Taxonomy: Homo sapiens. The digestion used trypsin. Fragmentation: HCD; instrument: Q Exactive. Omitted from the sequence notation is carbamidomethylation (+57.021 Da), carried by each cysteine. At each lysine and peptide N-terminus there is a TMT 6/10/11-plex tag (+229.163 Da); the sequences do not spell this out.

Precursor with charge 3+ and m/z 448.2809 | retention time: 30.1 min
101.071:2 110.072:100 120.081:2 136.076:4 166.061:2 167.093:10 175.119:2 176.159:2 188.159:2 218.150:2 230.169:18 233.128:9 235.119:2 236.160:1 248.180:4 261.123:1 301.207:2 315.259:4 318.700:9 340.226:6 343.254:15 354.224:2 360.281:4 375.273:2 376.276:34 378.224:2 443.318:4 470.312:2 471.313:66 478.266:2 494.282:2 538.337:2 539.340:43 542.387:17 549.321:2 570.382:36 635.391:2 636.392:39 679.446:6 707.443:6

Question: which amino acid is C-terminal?
Lysine (K).

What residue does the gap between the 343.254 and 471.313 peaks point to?
Observed 128.059, residue mass 128.059, matched to glutamine (Q).

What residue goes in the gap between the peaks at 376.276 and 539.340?
Spacing 163.064 -> tyrosine (Y), residue mass 163.063.

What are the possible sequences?
  IQVHPYK (confident, 99%)

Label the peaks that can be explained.
m/z 376.276: y1
m/z 539.340: y2
m/z 636.392: y3
m/z 318.700: y3^2
m/z 343.254: b1
m/z 471.313: b2
m/z 570.382: b3
m/z 707.443: b4
m/z 354.224: b4^2
m/z 315.259: a1
m/z 443.318: a2
m/z 542.387: a3
m/z 679.446: a4
m/z 233.128: PY-CO internal
m/z 235.119: HP internal
m/z 261.123: PY internal
m/z 101.071: Imm-Q
m/z 110.072: Imm-H
m/z 136.076: Imm-Y
m/z 230.169: cleaved tag

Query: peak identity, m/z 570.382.
That's b3 at m/z 570.382, in other words the first 3 residues (IQV), charge 1+.